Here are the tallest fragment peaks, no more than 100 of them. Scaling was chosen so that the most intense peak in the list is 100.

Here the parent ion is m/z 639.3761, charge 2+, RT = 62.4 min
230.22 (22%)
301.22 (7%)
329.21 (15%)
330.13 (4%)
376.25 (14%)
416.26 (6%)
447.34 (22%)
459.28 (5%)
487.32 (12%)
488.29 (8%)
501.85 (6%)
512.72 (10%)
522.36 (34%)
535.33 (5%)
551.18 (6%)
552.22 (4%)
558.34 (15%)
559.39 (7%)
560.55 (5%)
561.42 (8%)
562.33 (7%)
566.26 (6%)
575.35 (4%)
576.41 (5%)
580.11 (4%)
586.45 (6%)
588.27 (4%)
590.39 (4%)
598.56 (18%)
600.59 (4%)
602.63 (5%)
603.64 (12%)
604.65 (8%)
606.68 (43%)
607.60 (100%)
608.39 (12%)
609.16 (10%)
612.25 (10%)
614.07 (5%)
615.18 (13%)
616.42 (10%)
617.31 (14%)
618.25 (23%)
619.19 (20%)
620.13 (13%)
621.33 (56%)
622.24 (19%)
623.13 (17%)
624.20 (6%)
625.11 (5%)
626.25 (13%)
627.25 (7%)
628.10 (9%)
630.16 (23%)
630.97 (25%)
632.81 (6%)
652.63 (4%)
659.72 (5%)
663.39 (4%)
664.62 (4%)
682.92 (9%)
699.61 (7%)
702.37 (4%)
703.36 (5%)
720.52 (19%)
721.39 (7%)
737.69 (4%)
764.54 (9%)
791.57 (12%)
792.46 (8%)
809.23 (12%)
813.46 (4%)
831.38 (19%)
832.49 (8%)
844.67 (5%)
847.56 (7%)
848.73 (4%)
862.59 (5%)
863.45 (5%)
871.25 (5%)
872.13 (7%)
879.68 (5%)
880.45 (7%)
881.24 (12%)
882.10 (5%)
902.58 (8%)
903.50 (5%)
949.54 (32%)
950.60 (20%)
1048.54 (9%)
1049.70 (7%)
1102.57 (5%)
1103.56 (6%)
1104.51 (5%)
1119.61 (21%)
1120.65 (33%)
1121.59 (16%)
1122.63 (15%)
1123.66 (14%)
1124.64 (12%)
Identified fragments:
- 301.22: a1
- 329.21: b1
- 376.25: y1
- 416.26: b2
- 447.34: y2
- 459.28: a3
- 487.32: b3
- 558.34: b4
- 576.41: y3
- 663.39: y4
- 703.36: y5-NH3
- 720.52: y5
- 721.39: y5 13C
- 791.57: y6
- 792.46: y6 13C
- 813.46: b7-H2O
- 831.38: b7
- 832.49: b7 13C
- 902.58: b8
- 903.50: b8 13C
- 949.54: y8
- 950.60: y8 13C
Best hit: (+229.16)-VSAAGSEAK(+229.16)
Posterior probability: 0.99
Molecular formula: C49[13C]8H98N12[15N]2O18
Share of listed intensity explained: 21%
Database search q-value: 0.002
Taxon: Homo sapiens
Precursor neutral mass: 1276.738 Da
Order taken from the database: none

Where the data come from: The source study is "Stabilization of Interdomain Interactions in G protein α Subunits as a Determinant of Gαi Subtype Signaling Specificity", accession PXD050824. Derived from Homo sapiens. The sample was digested using trypsin. The instrument was Orbitrap Fusion, and the fragmentation method was CID. Fragment masses are of low resolution, good to about 0.5 m/z.